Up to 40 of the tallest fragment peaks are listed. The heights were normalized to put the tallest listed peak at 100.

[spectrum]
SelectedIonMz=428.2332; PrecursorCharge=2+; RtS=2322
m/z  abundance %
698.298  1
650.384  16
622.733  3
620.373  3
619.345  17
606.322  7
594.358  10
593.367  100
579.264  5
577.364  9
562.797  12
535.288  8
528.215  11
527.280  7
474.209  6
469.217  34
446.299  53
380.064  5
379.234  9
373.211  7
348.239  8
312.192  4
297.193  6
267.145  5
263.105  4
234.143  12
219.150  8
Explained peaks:
- 234.14: y2+ +SK
- 446.30: y4+ +VI
- 593.37: y5+ +F
- 263.11: b2+ +DF
Shortlist: {"DFFVISK": "95%"}
Mods: none
Formula: C42H62N8O11
Monoisotopic mass: 854.4538 Da
Precursor mass error: -2.3 ppm
Explained intensity: 46%
Bonds covered: 3 of 6
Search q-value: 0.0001
Precursor neutral mass: 854.452 Da
Stretches of unproven order: D1-F2, V4-I5, S6-K7

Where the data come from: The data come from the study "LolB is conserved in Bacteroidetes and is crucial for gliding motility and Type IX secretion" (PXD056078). The analysed material came from Flavobacterium johnsoniae. Digest: trypsin. MS instrument: timsTOF Pro.